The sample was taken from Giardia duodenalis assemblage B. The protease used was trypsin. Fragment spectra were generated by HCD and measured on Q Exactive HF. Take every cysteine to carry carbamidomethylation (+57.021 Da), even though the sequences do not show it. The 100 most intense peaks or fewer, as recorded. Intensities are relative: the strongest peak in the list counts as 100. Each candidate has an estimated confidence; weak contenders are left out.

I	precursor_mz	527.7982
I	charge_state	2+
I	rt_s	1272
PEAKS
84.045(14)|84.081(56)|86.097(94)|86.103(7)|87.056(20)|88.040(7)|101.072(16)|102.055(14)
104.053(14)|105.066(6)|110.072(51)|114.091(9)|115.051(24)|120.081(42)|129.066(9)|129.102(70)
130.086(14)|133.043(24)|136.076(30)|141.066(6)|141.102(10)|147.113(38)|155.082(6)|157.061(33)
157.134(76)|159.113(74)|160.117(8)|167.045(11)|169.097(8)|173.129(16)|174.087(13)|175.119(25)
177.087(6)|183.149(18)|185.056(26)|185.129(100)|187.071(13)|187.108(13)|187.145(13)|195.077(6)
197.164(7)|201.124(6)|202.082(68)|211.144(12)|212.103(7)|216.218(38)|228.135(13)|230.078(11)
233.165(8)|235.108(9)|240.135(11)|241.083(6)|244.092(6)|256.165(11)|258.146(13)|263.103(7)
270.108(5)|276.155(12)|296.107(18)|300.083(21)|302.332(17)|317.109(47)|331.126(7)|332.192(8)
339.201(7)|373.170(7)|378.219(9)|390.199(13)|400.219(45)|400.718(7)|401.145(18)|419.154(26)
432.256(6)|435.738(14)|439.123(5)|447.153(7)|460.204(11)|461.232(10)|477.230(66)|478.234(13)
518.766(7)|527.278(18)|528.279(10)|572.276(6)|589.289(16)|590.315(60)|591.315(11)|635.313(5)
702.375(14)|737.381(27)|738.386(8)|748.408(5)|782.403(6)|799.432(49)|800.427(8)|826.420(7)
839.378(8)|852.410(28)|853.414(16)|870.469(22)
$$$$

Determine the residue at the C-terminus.
K, that is, lysine.

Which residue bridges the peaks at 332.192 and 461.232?
Measured gap 129.040 versus residue mass 129.043: a match to glutamate (E).

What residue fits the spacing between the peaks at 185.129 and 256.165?
gap=71.036; residue=alanine (A); residue mass=71.037

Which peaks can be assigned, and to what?
84.045 → imm. E-H2O
84.081 → imm. K-NH3
86.097 → imm. L/I
101.072 → imm. Q
102.055 → imm. E
129.102 → y1-H2O
130.086 → y1-NH3
147.113 → y1
157.134 → a2
185.129 → b2
256.165 → b3
258.146 → y2-NH3
332.192 → y3
339.201 → internal PLQ
400.219 → y7++
400.718 → y7++ M+1
435.738 → y8++
461.232 → y4
589.289 → y5
702.375 → y6
782.403 → y7-NH3
799.432 → y7
870.469 → y8

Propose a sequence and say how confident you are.
ALAPLQEGQK
P(correct): 99%
Probable second peptide in the scan: SNDFLSNEK, 2+, precursor 527.25. Ions: b2 202.082, y2 276.155, b3 317.109, y3 390.199, y4 477.230, y5 590.315, y6 737.381, y7 852.410